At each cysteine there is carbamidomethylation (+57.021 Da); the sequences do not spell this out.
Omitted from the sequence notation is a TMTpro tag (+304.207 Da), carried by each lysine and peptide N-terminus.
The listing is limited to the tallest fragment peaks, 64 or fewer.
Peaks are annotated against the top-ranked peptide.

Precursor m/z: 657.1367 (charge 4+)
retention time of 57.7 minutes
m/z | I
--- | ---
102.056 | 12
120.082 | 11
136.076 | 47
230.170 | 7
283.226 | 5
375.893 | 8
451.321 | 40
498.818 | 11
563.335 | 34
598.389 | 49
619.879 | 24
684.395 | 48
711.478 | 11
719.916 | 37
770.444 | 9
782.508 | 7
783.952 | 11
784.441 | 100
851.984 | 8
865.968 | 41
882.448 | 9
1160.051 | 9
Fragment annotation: 102.056 is immonium E; 120.082 is immonium F; 136.076 is immonium Y; 451.321 is y1; 498.818 is b3++; 563.335 is b4++; 598.389 is y2; 619.879 is b5++; 684.395 is b6++; 711.478 is y3; 719.916 is b7++; 782.508 is y4; 784.441 is b8++; 865.968 is b9++
Possible peptides:
#1 MKQELEAEYLAIFK - 99%
Modified residues: only the fixed ones | Formula: C103[13C]21H200N20[15N]6O32S | Monoisotopic mass: 2624.5069 Da | Mass error: +4.1 ppm | Explained intensity: 88% | Bond coverage: 11 of 13 | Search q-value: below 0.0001 | Measured neutral mass: 2624.518 Da | Stretches of unproven order: M1-Q3

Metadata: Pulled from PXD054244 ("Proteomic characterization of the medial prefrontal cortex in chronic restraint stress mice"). This one is from Mus musculus. Recorded for this sample: material: medial prefrontal cortex. Protease for the digest: trypsin. Data were collected on Orbitrap Fusion Lumos.